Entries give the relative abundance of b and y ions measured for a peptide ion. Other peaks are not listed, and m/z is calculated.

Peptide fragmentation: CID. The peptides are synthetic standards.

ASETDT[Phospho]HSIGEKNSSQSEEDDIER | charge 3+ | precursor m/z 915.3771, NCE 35
304.162 20 y2
417.246 140 y3
453.196 10 y7(2+)
504.194 20 b5
532.273 200 y4
560.741 10 y9(2+)
604.257 20 y10(2+)
647.299 110 y5
668.774 40 b12(2+)
685.208 20 b6
704.795 30 y12(2+)
725.796 60 b13(2+)
769.312 160 b14(2+)
776.342 110 y6
812.828 40 b15(2+)
822.267 90 b7
833.364 70 y14(2+)
861.874 390 y15(2+)
876.857 999 b16(2+)
905.385 40 y7
961.932 180 y17(2+)
984.895 30 b18(2+)
992.417 340 y8
1022.383 80 b9
1030.462 130 y18(2+)
1049.416 40 b19(2+)
1079.404 30 b10
1106.929 70 b20(2+)
1120.475 100 y9
1164.443 80 b21(2+)
1178.482 40 y20(2+)
1207.507 130 y10
1208.447 150 b11
1220.985 30 b22(2+)
1229.006 10 y21(2+)
1285.506 40 b23(2+)
1293.527 10 y22(2+)
1294.539 130 y11
1336.542 10 b12
1408.582 70 y12

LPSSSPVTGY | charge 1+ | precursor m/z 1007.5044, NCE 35
298.176 20 b3
340.150 130 y3
385.208 20 b4
439.219 20 y4
472.240 90 b5
536.271 999 y5
569.293 40 b6
623.304 240 y6
668.361 539 b7
710.336 100 y7
769.409 420 b8
797.368 50 y8
826.430 380 b9
894.420 370 y9

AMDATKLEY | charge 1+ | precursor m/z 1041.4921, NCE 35
318.112 20 b3
389.149 20 b4
490.197 160 b5
552.303 120 y4
618.292 150 b6
653.350 80 y5
724.388 100 y6
731.376 769 b7
839.415 60 y7
860.418 999 b8

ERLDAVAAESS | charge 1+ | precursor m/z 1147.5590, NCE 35
514.262 689 b4
585.299 80 b5
684.367 80 b6
755.405 120 b7
826.442 160 b8
955.484 839 b9
1018.516 999 y10
1042.516 460 b10

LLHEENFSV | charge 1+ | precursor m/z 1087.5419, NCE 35
364.234 40 b3
493.277 80 b4
622.320 140 b5
724.315 10 y6
736.362 180 b6
861.374 350 y7
883.431 999 b7
970.463 480 b8
974.458 10 y8

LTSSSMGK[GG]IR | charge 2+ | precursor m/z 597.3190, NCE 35
175.119 40 y1
215.139 70 b2
288.203 160 y2
302.171 40 b3
359.705 20 y5(2+)
389.203 90 b4
403.221 70 y6(2+)
446.737 50 y7(2+)
453.721 10 b8(2+)
476.235 120 b5
490.253 669 y8(2+)
510.263 20 b9(2+)
530.341 150 y3
540.777 420 y9(2+)
587.362 999 y4
607.276 30 b6
664.297 20 b7
718.403 370 y5
805.435 260 y6
892.467 250 y7
906.435 120 b8
979.499 340 y8
1019.519 150 b9

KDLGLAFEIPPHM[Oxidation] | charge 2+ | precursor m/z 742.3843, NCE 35
244.129 30 b2
303.112 80 y2
357.213 30 b3
400.165 60 y3
414.235 10 b4
479.229 50 y8(2+)
494.279 20 b9(2+)
497.218 859 y4
527.319 80 b5
535.771 20 y9(2+)
542.805 10 b10(2+)
564.281 10 y10(2+)
591.332 20 b11(2+)
598.356 110 b6
610.302 120 y5
620.823 20 y11(2+)
659.861 190 b12(2+)
678.337 140 y12(2+)
745.424 20 b7
874.467 110 b8
886.413 130 y7
957.450 160 y8
987.551 999 b9
1070.534 20 y9
1084.604 70 b10
1127.555 40 y10
1181.656 30 b11
1240.639 40 y11
1318.715 50 b12
1355.666 40 y12

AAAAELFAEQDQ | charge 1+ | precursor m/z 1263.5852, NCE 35
519.205 20 y4
527.282 80 b6
590.242 90 y5
674.351 529 b7
737.310 220 y6
745.388 639 b8
850.394 150 y7
874.430 939 b9
979.437 80 y8
1002.489 739 b10
1050.474 70 y9
1117.516 999 b11
1121.511 120 y10
1192.548 10 y11

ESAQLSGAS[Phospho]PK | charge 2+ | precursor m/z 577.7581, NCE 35
217.082 20 b2
244.166 60 y2
270.115 60 y5(2+)
288.119 30 b3
313.631 20 y6(2+)
370.173 50 y7(2+)
411.164 310 y3
416.178 60 b4
434.202 80 y8(2+)
469.721 100 y9(2+)
482.201 60 y4
513.237 90 y10(2+)
529.262 709 b5
539.223 579 y5
616.294 40 b6
626.255 999 y6
673.315 10 b7
739.339 519 y7
744.352 60 b8
867.397 40 y8
911.351 20 b9
938.434 60 y9
1025.466 10 y10

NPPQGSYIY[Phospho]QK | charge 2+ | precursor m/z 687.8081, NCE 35
212.103 10 b2
275.171 20 y2
437.214 20 b4
518.201 190 y3
581.268 20 b6
582.260 739 y9(2+)
631.285 999 y4
794.348 90 y5
857.415 60 b8
881.380 30 y6
938.402 120 y7
1066.460 10 y8
1100.445 20 b9
1163.513 220 y9
1228.503 20 b10

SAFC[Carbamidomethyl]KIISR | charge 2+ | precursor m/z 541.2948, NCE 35
175.119 30 y1
244.663 10 y4(2+)
262.151 120 y2
306.145 60 b3
308.711 110 y5(2+)
375.235 330 y3
388.726 200 y6(2+)
462.260 999 y7(2+)
466.175 60 b4
488.319 500 y4
497.779 160 y8(2+)
594.270 40 b5
616.414 470 y5
707.354 150 b6
776.445 390 y6
820.439 80 b7
907.471 30 b8
923.513 160 y7

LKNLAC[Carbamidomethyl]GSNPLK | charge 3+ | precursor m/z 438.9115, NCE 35
130.602 20 y2(2+)
147.113 50 y1
242.186 70 b2
260.197 20 y2
270.679 240 b5(2+)
279.666 70 y5(2+)
308.177 50 y6(2+)
350.694 240 b6(2+)
356.229 40 b3
357.250 160 y3
379.205 190 b7(2+)
388.192 999 y7(2+)
422.721 30 b8(2+)
423.711 250 y8(2+)
469.313 120 b4
471.293 170 y4
480.253 90 y9(2+)
528.269 60 b10(2+)
537.274 130 y10(2+)
540.350 400 b5
558.325 170 y5
584.811 80 b11(2+)
601.322 380 y11(2+)
615.346 899 y6
700.381 50 b6
757.403 70 b7
775.377 519 y7
846.414 40 y8

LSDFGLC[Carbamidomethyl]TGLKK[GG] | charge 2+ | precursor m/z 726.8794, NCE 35
261.156 480 y1
316.150 150 b3
389.251 450 y2
410.721 90 y6(2+)
463.219 60 b4
467.263 30 y7(2+)
495.774 60 y8(2+)
502.335 230 y3
520.240 190 b5
559.356 559 y4
569.308 619 y9(2+)
596.805 50 b11(2+)
626.821 549 y10(2+)
633.324 250 b6
660.404 649 y5
670.337 859 y11(2+)
793.355 180 b7
820.435 999 y6
894.403 110 b8
933.519 340 y7
951.424 70 b9
990.540 749 y8
1064.508 250 b10
1137.609 170 y9
1192.603 380 b11
1252.635 70 y10
1339.667 20 y11